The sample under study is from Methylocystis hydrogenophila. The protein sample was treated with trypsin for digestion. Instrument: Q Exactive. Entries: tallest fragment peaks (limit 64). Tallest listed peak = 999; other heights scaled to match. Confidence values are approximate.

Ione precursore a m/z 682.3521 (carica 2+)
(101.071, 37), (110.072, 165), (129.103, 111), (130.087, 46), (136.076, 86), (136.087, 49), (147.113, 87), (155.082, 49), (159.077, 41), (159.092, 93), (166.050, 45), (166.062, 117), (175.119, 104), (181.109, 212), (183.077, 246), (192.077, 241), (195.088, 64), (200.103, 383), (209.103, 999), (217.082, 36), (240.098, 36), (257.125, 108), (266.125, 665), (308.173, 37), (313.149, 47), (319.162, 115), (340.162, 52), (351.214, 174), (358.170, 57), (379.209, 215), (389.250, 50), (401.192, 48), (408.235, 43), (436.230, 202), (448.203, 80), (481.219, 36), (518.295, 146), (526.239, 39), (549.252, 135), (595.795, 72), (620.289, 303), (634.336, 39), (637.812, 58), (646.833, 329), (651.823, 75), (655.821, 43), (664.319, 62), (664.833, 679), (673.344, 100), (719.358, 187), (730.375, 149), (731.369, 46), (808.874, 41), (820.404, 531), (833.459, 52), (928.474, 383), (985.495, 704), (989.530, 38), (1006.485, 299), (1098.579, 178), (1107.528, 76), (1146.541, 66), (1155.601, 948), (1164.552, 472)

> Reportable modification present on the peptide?
Modifications to report: none.

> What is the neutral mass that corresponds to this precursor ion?
It comes to 1362.690 Da, via (m/z − 1.00728) × 2.

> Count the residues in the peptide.
Residue count: 13.

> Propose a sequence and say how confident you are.
AHGLGPTPDELTR [99%]

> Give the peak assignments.
immonium H 110.072, internal GP 155.082, y1 175.119, a2 181.109, internal HG 195.088, b2 209.103, b3 266.125, internal HGL 308.173, a4 351.214, b4 379.209, y3 389.250, a5 408.235, b5 436.230, y4 518.295, b7 634.336, y12 2+ 646.833, precursor-H2O 2+ 673.344, y6 730.375, y8 928.474, y9 985.495, y10 1098.579, y11 1155.601
Probably mixed in: AQGTWTVATEGDK (2+, m/z 682.33): y1 147.113, b2 200.103, b3 257.125, y3 319.162, b4 358.170, y4 448.203, y5 549.252, y6 620.289, y7 719.358, y8 820.404, y9 1006.485, y10 1107.528, y11 1164.552